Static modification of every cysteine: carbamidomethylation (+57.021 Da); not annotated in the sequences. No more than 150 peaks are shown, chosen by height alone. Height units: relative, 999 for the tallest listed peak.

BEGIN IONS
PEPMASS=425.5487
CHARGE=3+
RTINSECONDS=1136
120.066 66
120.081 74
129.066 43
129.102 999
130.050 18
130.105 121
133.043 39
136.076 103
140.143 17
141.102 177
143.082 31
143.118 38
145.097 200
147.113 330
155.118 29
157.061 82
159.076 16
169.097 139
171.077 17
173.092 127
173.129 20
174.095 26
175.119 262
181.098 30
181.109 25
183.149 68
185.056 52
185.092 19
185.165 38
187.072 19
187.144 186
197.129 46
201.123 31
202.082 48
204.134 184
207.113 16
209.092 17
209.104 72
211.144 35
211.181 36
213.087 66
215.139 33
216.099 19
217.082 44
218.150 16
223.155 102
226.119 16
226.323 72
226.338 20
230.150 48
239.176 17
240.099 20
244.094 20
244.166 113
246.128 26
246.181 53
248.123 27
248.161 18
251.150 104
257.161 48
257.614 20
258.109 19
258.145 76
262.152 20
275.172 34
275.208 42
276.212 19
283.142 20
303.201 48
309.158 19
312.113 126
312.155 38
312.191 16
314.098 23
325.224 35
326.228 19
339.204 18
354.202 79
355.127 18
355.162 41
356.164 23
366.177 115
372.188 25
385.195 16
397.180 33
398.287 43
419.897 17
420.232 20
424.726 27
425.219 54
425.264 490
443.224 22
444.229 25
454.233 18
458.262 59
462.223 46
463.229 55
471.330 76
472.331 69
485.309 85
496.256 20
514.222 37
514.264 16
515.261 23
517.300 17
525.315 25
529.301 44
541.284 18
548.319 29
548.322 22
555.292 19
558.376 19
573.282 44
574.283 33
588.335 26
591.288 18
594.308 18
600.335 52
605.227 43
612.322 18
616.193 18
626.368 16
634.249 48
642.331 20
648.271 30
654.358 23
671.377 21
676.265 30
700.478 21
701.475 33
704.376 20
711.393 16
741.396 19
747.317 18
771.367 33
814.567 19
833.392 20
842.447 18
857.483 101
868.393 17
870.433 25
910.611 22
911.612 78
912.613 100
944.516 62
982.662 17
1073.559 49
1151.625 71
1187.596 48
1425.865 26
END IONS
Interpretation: SNESPRDSVVGK
Estimated confidence: 90%
Theoretical neutral mass: 1273.6262 Da
Explained intensity: 25%
Backbone bonds with an ion: 7 of 11
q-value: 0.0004
Protein: Hyccin PI4KA lipid kinase complex subunit 2 (Hycc2, A0ABK0LQQ4)
Residues: 482-493
Taxon: Rattus norvegicus
Neutral mass: 1273.624 Da
Annotation: y1-18 129.102; y1 147.113; y2 204.134; y1-18 M+1 130.105; y8 857.483; y9 944.516; b2-17 185.056; y10 1073.559; b2 202.082; y11 1187.596; y3 303.201; b3-17 314.098; y11^2 594.308
Probable second peptide in the scan: HIDPIQK, charge 2, m/z 425.74; its peaks: b2 251.150; y2 275.172; b3 366.177; b4 463.229; y4 485.309; y5 600.335; b6 704.376

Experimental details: Species: Rattus norvegicus. Conditions of this sample: strain: Brown Norway; material: visual cortex. Proteins were proteolysed with trypsin. The peptides were measured on Orbitrap Exploris 480.